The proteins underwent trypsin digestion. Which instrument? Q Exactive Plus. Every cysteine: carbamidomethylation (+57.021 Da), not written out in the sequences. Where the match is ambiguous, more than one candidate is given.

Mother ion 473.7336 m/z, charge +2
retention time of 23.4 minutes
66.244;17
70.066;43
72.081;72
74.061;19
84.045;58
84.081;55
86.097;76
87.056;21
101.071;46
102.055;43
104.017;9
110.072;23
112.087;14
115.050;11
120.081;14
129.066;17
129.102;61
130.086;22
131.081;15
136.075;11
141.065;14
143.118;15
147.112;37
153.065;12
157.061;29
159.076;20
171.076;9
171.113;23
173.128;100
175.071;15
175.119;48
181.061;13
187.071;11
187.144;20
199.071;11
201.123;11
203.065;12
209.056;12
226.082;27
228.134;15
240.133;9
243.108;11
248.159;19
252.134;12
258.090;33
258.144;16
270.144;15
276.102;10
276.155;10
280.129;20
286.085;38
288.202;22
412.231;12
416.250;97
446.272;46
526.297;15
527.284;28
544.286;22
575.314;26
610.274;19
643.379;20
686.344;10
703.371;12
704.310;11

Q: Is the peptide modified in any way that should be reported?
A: No modification to report.

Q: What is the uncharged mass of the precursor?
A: The expression (m/z − 1.00728) × 2 evaluates to 945.453 Da.

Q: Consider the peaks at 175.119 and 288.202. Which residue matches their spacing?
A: The step is 113.083; leucine or isoleucine (L/I) has residue mass 113.084 and matches it.

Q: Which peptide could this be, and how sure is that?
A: ENQEGTLR (prob. 0.99)

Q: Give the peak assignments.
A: imm(T) at 74.061; imm(E-H2O) at 84.045; imm(L/I) at 86.097; imm(N) at 87.056; imm(Q) at 101.071; a1 at 102.055; imm(R-NH3) at 112.087; y1 at 175.119; b2-H2O at 226.082; y2 at 288.202; y4 at 446.272; y5 at 575.314; y6-NH3 at 686.344; y6 at 703.371

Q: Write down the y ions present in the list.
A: y1, y2, y4, y5 and y6.

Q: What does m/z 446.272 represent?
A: The peak at m/z 446.272 is the ion y4, which here means the last 4 residues (GTLR), charge 1+.